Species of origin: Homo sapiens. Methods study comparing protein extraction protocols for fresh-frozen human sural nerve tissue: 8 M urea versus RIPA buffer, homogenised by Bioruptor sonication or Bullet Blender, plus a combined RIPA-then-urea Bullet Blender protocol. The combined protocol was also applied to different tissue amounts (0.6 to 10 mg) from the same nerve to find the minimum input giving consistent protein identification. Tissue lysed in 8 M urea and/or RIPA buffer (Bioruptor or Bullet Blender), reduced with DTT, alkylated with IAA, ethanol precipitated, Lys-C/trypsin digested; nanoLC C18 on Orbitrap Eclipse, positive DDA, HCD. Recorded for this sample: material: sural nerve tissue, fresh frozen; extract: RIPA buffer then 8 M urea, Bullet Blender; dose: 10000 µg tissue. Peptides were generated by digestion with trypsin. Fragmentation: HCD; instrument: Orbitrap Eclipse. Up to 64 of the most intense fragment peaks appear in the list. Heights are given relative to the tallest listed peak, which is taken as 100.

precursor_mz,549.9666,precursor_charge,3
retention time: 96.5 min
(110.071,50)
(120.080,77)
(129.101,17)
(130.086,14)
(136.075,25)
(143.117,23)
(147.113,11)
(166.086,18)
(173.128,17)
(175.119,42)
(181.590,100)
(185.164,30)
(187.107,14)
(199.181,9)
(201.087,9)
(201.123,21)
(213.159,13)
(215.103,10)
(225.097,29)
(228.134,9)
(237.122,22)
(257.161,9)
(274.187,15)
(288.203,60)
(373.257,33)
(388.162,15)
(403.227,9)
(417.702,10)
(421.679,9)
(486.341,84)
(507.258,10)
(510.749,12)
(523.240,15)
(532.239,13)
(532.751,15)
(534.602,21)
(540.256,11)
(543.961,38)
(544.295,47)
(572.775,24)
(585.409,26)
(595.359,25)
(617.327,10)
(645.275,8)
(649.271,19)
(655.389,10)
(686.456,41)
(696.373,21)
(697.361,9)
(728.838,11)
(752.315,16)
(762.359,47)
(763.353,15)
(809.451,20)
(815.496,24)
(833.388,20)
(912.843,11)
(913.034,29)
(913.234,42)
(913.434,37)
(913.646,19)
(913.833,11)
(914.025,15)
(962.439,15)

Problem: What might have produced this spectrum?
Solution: SHYFGGLAETVLVVR - 99%

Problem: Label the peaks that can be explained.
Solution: {"immonium H": 110.07, "immonium F": 120.08, "immonium Y": 136.08, "int TV-CO": 173.13, "y1": 175.12, "int VL-CO": 185.16, "int AE": 201.09, "int TV": 201.12, "int VL": 213.16, "b2": 225.10, "int GGL": 228.13, "y2-NH3": 257.16, "y2": 274.19, "y3": 373.26, "b3": 388.16, "y4": 486.34, "b10-H2O²⁺": 523.24, "b10²⁺": 532.24, "prec-H2O³⁺": 543.96, "prec-NH3³⁺": 544.30, "b11-H2O²⁺": 572.78, "y5": 585.41, "b6": 649.27, "y6": 686.46, "b7": 762.36, "y7": 815.50, "b8": 833.39, "b9": 962.44}